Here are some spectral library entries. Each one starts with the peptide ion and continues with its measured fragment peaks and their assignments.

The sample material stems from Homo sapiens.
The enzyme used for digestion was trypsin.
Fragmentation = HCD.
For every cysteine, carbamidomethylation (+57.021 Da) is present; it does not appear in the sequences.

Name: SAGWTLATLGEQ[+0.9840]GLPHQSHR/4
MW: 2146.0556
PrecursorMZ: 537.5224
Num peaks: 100
110.071 4 Imm-H
120.081 13
129.102 8
130.065 7
130.086 2
131.082 33 a2+
141.066 3 b2-H2O+
143.118 3 int LG-CO
146.060 3
147.113 4
157.134 4 int LA-CO
159.076 29 b2+
159.092 14 Imm-W
171.113 2 int LG
173.129 3
175.119 16 y1+
185.129 3 int LA
187.071 14 int GE
187.086 4
187.144 28 int TL-CO
197.129 3 int TL-H2O
199.180 7
201.124 2
204.134 3
215.139 7 int TL
216.096 2 b3+
216.114 7 int GW-CO
227.177 3
235.119 4 int PH
244.109 8 int GW
249.124 3
254.151 2
268.164 3 int GLP
272.168 7
294.951 2
299.062 27
301.059 9
312.179 7 y2+
316.114 4 int GEQ[+0.9840]
327.145 3 int GWT-H2O
332.668 8 y5++
345.156 8 int GWT
374.180 4
381.147 3
381.194 42 y6++
394.702 2
399.210 14 y3+
416.038 8
417.034 7
437.736 4 y7++
454.233 3
454.972 9
458.226 8
466.247 16 y8++
473.216 2
485.216 8 b5-H2O+
496.986 17
503.228 4 b5+
505.105 2
505.260 3
521.768 12 y9-H2O++
527.268 16 y4+
529.278 3
530.278 4
530.770 11 y9++
577.269 2
585.794 2
586.288 3 y10-H2O++
587.273 2 int PHQSH
595.287 8 y10++
595.791 8 y10++ 13C
596.282 3
598.300 12 b6-H2O+
614.797 8 y11-H2O++
616.309 8 b6+
623.303 12
623.801 72 y11++
664.324 11 y5+
669.333 3 b7-H2O+
680.347 17 y12++
724.349 3
730.378 2
730.865 13 y13++
744.355 4 y6-NH3+
747.311 3
752.369 8
757.384 16 y14-H2O++
761.380 100 y6+
764.409 3
766.381 4 y14++
770.384 14 b8-H2O+
813.922 3 y15-H2O++
823.428 6
864.443 3 y16-H2O++
864.946 9
875.460 3
931.487 8 y8+
1044.957 2
1060.531 7 y9+
2022.728 3
Confidence: 99%

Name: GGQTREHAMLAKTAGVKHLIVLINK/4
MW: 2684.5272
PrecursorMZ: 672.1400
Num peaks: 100
110.072 26 Imm-H
120.081 20
129.103 70 y1-H2O+
130.086 17 y1-NH3+
136.076 18
147.113 21 y1+
157.134 12
159.113 11
167.082 4
171.113 6
173.129 4
175.119 24
185.129 4
185.165 6
187.109 6
197.129 6
199.108 5
200.139 4
201.124 6
203.139 11
207.113 5
209.092 10
212.103 52
213.160 7
214.119 4
219.116 5
223.155 6
226.119 29
231.124 16
232.142 4
240.135 4
244.130 16 y2-NH3+
245.128 22
251.151 17
261.157 29 y2+
264.136 5
266.151 4
272.173 29
283.176 7 int AKT-H2O
300.193 5
301.186 5 int AKT
311.172 51
313.152 6
326.244 13 int LIV
328.199 100
340.151 5
341.183 7
344.197 11
374.241 12 y3+
383.684 11 b7++
392.193 15
405.206 11
410.204 12 b8-H2O++
419.203 28 b8++
429.249 4
430.281 4
439.329 4 int LIVL
475.312 11 y8++
484.724 21 b9++
487.191 4
487.326 12 y4+
494.277 13
502.294 15
529.773 6
538.269 6
541.265 13 b10++
543.325 5
576.320 5
576.789 12 b11++
586.394 14 y5+
589.301 4
603.349 13
611.304 14
629.304 5 b6+
654.355 19
655.370 5
669.354 5
699.481 24 y6+
703.955 5
735.413 4
766.363 11 b7+
797.370 12
805.921 5
812.563 18 y7+
837.395 4 b8+
857.460 12
860.443 6 b17-NH3++
931.474 11
949.631 8 y8+
968.441 5 b9+
985.547 5
1002.492 5
1042.567 5
1053.515 6
1068.529 5
1073.550 5
1081.529 13 b10+
1152.566 17 b11+
1221.607 21
1405.718 11
Confidence: 99%